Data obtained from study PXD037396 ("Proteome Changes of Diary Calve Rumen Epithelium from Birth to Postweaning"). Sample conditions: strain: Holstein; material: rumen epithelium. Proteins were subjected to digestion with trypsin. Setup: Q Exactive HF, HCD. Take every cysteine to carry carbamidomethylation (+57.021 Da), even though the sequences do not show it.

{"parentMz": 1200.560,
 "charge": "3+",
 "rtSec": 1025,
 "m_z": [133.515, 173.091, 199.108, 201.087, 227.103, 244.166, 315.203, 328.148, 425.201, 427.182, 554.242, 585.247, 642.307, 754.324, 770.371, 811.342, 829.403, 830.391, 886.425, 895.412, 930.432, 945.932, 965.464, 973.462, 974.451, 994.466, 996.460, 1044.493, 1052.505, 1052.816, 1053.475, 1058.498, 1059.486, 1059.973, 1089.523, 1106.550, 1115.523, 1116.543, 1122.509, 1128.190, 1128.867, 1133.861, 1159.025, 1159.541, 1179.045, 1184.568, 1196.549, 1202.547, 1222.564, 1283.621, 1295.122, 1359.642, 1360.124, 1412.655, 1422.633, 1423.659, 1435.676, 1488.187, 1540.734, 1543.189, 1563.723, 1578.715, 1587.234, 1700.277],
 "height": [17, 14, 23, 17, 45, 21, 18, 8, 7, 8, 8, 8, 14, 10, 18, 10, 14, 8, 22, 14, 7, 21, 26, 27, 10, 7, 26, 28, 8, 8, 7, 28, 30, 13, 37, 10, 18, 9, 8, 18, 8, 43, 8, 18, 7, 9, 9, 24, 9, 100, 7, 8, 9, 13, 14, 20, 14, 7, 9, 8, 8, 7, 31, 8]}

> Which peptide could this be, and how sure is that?
AEPEPTEGAEGKPEPPKDAEQEPAAASGPSTGGDAPK [99%]

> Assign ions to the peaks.
1283.62 [y15]; 227.10 [internal EP]; 1133.86 [y35(3+)]; 1089.52 [y23(2+)]; 1587.23 [y33(2+)]; 1044.49 [y12]; 973.46 [y11]; 1202.55 [y25(2+)]; 199.11 [internal PT]; 886.43 [y10]; 244.17 [y2]; 1423.66 [y30(2+)]; 315.20 [y3]; 1115.52 [y13]; 201.09 [b2]; 173.09 [a2]; 829.40 [y9]; 1422.63 [b14]; 642.31 [y15(2+)]; 1412.66 [y16]; 754.32 [b7]; 811.34 [b8]; 1540.73 [y17]; 1196.55 [b12]; 554.24 [internal PEPTE]; 427.18 [b4]; 1700.28 [y35(2+)]; 1159.03 [b22(2+)]; 328.15 [internal EPT]; 1359.64 [y28(2+)]; 585.25 [internal PTEGAE]; 930.43 [b18(2+)]; 425.20 [internal PEPT]; 1295.12 [y27(2+)]; 1578.72 [y33-NH3(2+)]; 1488.19 [y31(2+)]